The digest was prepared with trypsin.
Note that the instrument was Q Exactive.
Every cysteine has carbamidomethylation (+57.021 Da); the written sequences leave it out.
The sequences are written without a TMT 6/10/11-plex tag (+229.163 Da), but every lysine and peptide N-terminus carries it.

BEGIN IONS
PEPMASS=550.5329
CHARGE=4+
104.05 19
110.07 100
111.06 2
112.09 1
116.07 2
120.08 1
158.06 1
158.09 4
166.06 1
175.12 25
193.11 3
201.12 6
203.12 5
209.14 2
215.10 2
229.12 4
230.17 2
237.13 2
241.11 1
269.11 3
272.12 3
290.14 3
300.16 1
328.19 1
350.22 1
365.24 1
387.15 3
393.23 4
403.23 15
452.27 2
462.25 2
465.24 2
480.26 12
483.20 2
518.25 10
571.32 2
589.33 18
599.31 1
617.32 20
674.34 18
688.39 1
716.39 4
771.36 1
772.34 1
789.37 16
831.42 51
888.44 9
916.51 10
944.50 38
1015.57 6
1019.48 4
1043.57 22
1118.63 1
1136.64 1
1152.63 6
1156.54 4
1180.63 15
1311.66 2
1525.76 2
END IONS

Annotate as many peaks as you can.
- y1, 175.12
- y2, 290.14
- y3, 403.23
- y4, 518.25
- y6, 674.34
- y7, 789.37
- y8, 888.44
- y9, 1019.48
- y10, 1156.54
- b1, 393.23
- b2, 480.26
- b3, 617.32
- b4, 716.39
- b5, 831.42
- b6, 944.50
- b7, 1043.57
- b8, 1180.63
- b9, 1311.66
- b11, 1525.76
- y7-H2O, 771.36
- y7-NH3, 772.34
- b2-H2O, 462.25
- b3-H2O, 599.31
- b3-H2O++, 300.16
- a1, 365.24
- a2, 452.27
- a3, 589.33
- a4, 688.39
- a6, 916.51
- a7, 1015.57
- a8, 1152.63
- internal DL-CO, 201.12
- internal HV-CO, 209.14
- internal VD, 215.10
- internal DL, 229.12
- internal HV, 237.13
- internal HM-CO, 241.11
- internal HM, 269.11
- internal VDG, 272.12
- internal VDL, 328.19
- internal LVH, 350.22
- internal DGVD, 387.15
- internal HVDL, 465.24
- internal HMVD, 483.20
- Imm-M, 104.05
- Imm-H, 110.07
- Imm-R-NH3, 112.09
- whole tag, 230.17

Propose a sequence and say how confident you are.
YSHVDLVHMVDGVDIDR
Certainty: 0.99
Could also be: nothing close